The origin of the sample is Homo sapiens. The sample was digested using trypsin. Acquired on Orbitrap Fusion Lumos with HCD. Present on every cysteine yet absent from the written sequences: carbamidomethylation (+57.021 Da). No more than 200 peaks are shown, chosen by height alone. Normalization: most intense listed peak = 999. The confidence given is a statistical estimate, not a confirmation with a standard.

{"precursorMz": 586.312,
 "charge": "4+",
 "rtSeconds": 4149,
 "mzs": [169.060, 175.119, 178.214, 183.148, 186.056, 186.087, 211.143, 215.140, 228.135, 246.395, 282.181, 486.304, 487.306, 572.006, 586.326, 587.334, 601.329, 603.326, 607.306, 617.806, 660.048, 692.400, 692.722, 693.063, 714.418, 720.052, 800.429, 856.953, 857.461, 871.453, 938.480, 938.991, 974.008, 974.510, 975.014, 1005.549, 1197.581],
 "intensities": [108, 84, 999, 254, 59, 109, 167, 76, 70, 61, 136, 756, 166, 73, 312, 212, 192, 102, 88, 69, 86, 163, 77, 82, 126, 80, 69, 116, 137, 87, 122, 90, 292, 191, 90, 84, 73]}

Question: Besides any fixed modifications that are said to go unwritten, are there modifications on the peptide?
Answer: Yes, the peptide has a diglycine remnant of ubiquitin on K11.

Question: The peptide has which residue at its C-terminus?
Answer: Arginine (R).

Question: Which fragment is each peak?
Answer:
  175.119 y(1) +R
  486.304 y(4) +PTL
  601.329 y(5) +D
  714.418 y(6) +I
  1005.549 y(8) +YQ
  856.953 y(14)^2
  938.480 y(15)^2 +Y
  974.008 y(16)^2 +A
  186.087 b(2) +AN
  800.429 b(8)
  871.453 b(15)^2
  169.060 b(2)-17
  183.148 int PL-28
  211.143 int PL
  215.140 int TL
  282.181 int PLA
  487.306 y(4)+i
  857.461 y(14)^2+i
  974.510 y(16)^2+i
  975.014 y(16)^2+2i

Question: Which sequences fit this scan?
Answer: ANPLAYGISHK[+114.0429]AYQIDPTLR (99%)